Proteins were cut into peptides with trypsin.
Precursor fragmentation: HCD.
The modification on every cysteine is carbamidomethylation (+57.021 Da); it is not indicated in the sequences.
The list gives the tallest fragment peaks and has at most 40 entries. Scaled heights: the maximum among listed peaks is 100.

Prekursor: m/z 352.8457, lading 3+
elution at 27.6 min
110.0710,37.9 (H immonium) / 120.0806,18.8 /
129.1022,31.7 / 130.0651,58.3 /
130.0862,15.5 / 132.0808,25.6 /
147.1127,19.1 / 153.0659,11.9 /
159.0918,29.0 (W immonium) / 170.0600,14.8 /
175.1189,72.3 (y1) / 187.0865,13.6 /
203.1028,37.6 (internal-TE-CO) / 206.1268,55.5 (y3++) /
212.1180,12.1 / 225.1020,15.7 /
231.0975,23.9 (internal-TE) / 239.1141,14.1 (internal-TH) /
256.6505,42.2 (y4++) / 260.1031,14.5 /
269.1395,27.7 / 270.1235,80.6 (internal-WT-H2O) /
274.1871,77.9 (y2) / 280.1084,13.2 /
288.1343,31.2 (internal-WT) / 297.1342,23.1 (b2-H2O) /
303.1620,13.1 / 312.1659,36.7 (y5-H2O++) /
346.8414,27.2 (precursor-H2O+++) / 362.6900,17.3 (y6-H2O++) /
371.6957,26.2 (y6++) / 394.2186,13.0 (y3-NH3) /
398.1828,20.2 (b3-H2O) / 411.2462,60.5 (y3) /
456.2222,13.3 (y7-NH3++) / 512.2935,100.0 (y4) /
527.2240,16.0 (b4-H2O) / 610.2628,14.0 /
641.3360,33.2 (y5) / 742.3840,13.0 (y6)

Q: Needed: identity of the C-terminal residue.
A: Arginine, symbol R.

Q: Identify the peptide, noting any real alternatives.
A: {"QWTETHVR": "99%"}

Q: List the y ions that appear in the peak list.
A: y1, y2, y3, y4, y5 and y6.

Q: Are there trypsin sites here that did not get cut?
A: No site was missed.